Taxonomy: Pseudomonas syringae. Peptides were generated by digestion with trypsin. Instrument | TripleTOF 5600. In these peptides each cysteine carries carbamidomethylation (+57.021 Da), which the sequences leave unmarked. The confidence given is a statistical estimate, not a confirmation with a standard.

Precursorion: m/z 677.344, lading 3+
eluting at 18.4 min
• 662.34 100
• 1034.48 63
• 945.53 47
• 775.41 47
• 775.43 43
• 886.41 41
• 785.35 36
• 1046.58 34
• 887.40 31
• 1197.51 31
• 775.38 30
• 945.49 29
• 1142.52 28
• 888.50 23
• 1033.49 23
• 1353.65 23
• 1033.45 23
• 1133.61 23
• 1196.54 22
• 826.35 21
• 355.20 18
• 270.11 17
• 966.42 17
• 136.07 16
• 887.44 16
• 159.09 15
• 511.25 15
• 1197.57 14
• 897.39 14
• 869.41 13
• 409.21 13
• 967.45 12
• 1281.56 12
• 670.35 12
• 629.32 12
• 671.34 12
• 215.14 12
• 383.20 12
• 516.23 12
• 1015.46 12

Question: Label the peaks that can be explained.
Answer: 662.34 = y6 | 945.53 = y9 | 775.43 = y7 | 1046.58 = y10 | 1142.52 = b11 | 888.50 = y8 | 1133.61 = y11 | 355.20 = a4 | 270.11 = b3 | 966.42 = b9-H2O | 159.09 = imm(W) | 511.25 = b5 | 897.39 = b8 | 671.34 = precursor-H2O^3 | 383.20 = b4

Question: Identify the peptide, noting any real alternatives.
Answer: GPDIQEWASTGLLDTDALK [confident, 99%]

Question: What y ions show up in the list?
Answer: y6, y7, y8, y9, y10 and y11.

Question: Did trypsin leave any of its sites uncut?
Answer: Count: 0.

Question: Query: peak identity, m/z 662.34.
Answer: The ion at m/z 662.34 is y6, corresponding to the last 6 residues (DTDALK), charge 1+.